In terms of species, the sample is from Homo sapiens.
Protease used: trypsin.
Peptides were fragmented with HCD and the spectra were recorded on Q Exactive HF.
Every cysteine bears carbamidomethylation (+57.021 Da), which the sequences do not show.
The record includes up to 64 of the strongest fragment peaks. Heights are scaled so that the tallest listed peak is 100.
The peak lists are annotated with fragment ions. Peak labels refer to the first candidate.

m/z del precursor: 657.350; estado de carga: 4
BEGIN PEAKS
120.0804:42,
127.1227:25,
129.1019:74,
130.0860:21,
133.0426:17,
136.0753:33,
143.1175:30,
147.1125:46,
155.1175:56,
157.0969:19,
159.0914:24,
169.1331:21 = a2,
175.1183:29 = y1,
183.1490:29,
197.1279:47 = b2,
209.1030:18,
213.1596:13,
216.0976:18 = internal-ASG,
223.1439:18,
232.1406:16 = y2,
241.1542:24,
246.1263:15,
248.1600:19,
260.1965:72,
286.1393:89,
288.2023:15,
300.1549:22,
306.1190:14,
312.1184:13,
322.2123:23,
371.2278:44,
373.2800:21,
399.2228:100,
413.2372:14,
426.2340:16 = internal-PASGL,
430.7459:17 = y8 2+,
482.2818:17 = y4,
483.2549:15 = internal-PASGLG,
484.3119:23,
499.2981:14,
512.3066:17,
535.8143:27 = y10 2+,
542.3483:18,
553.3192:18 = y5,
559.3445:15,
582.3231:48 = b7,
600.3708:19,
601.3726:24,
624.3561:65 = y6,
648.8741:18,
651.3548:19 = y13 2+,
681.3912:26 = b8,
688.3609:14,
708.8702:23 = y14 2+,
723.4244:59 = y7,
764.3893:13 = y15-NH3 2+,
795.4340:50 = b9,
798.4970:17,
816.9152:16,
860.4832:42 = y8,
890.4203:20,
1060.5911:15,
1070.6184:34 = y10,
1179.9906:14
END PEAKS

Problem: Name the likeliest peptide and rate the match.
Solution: VPASGLGVNVTSQDGSSPLHVAALHGR
Confidence: firm, 99%

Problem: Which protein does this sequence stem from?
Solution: Ankyrin repeat domain-containing protein 27 (ANKRD27, Q96NW4), residues 730 to 756.

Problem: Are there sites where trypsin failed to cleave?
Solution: It has none.

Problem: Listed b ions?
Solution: b2, b7, b8 and b9.